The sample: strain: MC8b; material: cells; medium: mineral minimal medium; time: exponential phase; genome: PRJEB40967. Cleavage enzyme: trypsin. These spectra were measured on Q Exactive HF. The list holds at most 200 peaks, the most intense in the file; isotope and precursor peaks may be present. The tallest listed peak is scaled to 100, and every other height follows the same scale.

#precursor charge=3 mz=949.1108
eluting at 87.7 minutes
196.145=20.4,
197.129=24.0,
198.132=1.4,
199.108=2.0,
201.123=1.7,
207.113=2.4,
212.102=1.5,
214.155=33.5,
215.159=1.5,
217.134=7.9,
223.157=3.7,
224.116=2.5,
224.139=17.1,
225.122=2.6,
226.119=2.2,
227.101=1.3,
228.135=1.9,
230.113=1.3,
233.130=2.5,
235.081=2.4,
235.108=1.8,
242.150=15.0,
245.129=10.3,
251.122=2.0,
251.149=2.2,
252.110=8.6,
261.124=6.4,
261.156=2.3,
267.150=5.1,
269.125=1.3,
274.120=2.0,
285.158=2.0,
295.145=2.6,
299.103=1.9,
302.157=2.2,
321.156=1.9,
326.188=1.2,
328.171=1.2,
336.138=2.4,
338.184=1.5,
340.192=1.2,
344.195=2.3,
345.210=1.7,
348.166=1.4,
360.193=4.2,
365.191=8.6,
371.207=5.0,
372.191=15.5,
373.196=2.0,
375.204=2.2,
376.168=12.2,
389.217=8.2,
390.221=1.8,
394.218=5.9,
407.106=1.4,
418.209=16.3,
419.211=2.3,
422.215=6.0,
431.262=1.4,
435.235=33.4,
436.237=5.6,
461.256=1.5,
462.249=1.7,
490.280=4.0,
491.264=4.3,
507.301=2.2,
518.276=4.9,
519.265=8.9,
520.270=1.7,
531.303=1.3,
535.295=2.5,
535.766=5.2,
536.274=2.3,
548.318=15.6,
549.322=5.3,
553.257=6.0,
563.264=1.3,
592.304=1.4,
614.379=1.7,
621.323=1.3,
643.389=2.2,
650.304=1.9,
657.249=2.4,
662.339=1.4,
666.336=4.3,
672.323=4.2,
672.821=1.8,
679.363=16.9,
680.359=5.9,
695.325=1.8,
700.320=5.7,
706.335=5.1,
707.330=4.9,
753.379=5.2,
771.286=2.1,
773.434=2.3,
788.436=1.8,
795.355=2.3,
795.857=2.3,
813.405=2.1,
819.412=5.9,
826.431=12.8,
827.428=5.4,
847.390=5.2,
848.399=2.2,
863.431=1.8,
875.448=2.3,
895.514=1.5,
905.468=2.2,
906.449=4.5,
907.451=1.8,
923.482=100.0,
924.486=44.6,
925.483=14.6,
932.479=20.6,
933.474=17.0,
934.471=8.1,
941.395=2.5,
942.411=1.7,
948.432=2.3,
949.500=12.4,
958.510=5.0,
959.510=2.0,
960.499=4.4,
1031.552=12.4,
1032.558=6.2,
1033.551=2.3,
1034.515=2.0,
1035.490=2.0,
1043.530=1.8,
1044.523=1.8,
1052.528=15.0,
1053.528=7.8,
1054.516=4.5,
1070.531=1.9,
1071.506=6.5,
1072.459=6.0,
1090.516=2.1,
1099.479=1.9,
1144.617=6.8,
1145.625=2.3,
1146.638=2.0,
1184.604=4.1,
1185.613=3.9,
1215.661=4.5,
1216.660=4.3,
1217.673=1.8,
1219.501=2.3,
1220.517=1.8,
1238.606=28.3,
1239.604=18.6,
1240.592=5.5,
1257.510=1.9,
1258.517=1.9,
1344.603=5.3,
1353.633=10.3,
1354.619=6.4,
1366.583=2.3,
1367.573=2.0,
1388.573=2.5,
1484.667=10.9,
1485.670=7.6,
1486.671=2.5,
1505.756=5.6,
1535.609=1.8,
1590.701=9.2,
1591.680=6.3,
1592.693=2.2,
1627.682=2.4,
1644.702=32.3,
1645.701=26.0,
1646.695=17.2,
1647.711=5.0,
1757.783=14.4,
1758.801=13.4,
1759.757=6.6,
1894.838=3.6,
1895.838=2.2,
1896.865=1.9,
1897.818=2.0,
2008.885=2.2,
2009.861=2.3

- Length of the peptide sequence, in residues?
  Residue count: 22.

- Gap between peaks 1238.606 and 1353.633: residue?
  Measured gap 115.027 versus residue mass 115.027: a match to aspartate (D).

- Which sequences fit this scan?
  1. QLFFMGINHIC[+57.0215]MDWEPFMLPYR (0.99)

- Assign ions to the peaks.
  923.482 [y7], 924.486 [y7 M+1], 214.155 [a2], 435.235 [y3], 1644.702 [y12], 1238.606 [y9], 1645.701 [y12 M+1], 1239.604 [y9 M+1], 1646.695 [y12 M+2], 224.139 [b2-H2O], 679.363 [y5], 418.209 [y3-NH3], 548.318 [y4], 372.191 [b3-NH3], 1052.528 [y8], 242.150 [b2], 925.483 [y7 M+2], 1757.783 [y13], 1758.801 [y13 M+1], 826.431 [y6], 376.168 [int. PFM], 1484.667 [y11], 1353.633 [y10], 245.129 [int. PF], 1590.701 [b13-NH3], 519.265 [b4-NH3], 365.191 [int. INH], 252.110 [int. NH], 389.217 [b3], 217.134 [int. PF-CO], 1053.528 [y8 M+1], 1485.670 [y11 M+1], 1071.506 [b9-NH3], 261.124 [int. PY], 422.215 [int. GINH], 819.412 [b7-H2O], 436.237 [y3 M+1], 827.428 [y6 M+1], 549.322 [y4 M+1], 535.766 [b9-H2O(2+)], 706.335 [b6-H2O], 267.150 [int. FF-CO], 1647.711 [y12 M+3], 371.207 [b3-H2O], 518.276 [b4-H2O], 906.449 [y7-NH3], 672.323 [b11-H2O(2+)], 1184.604 [b10-NH3], 1185.613 [b10-NH3 M+1], 223.157 [int. HI-CO], 1894.838 [y14], 225.122 [b2-NH3], 295.145 [int. FF], 1486.671 [y11 M+2], 233.130 [int. PY-CO], 224.116 [int. NH-CO], 1627.682 [y12-NH3], 336.138 [int. FMG], 419.211 [y3-NH3 M+1], 795.355 [b13-H2O(2+)], 795.857 [b13-H2O(2+) M+1], 1895.838 [y14 M+1], 2008.885 [y15], 251.149 [int. HI], 274.120 [int. IC[+57.0215]], 1034.515 [y8-H2O], 373.196 [b3-NH3 M+1], 1035.490 [y8-NH3], 285.158 [int. GIN], 199.108 [int. EP-CO], 650.304 [b5-NH3], 321.156 [y2-NH3], 1070.531 [b9-H2O], 228.135 [int. IN], 907.451 [y7-NH3 M+1], 672.821 [b11-H2O(2+) M+1], 390.221 [b3 M+1], 520.270 [b4-NH3 M+1], 462.249 [y7(2+)], 215.159 [a2 M+1], 338.184 [y2], 662.339 [y5-NH3], 407.106 [int. C[+57.0215]MD], 592.304 [b10-H2O(2+)], 227.101 [int. EP]

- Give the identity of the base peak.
  The peak at m/z 923.482 is y7: the last 7 residues (PFMLPYR), charge 1+.

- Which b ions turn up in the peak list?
  b2 and b3.

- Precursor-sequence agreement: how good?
  Compared with the calculated m/z (949.1089), the error amounts to +2.0 ppm.